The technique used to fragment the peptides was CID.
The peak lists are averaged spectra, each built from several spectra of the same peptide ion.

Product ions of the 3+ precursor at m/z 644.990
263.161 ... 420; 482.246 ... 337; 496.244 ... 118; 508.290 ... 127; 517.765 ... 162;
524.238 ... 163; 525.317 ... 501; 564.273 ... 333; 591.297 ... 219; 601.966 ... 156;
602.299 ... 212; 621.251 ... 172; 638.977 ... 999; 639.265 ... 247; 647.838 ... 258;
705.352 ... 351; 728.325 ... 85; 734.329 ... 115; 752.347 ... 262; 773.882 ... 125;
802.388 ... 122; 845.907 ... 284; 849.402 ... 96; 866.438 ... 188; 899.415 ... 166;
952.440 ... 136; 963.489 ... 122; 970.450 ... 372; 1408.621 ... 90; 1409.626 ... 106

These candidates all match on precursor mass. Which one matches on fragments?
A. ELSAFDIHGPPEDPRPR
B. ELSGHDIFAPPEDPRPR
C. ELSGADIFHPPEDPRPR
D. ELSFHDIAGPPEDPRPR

B, which is ELSGHDIFAPPEDPRPR. b and y ion matches: 9 for A, 18 for B, 10 for C and 9 for D.

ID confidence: 0.99
What each peak is:
* 263.161 = y4++
* 482.246 = y8++
* 496.244 = a5
* 508.290 = y4-NH3
* 517.765 = y9++
* 524.238 = b5
* 525.317 = y4
* 564.273 = y15+++
* 591.297 = y10++
* 601.966 = y16+++
* 602.299 = y16+++ isotope
* 621.251 = b6-H2O
* 638.977 = precursor-H2O+++
* 639.265 = b6
* 647.838 = y11++
* 705.352 = y12++
* 734.329 = b7-H2O
* 752.347 = b7
* 773.882 = y13++
* 802.388 = y14++
* 845.907 = y15++
* 849.402 = y7-NH3
* 866.438 = y7
* 899.415 = b8
* 952.440 = b9-H2O
* 963.489 = y8
* 970.450 = b9
* 1408.621 = b13
* 1409.626 = b13 isotope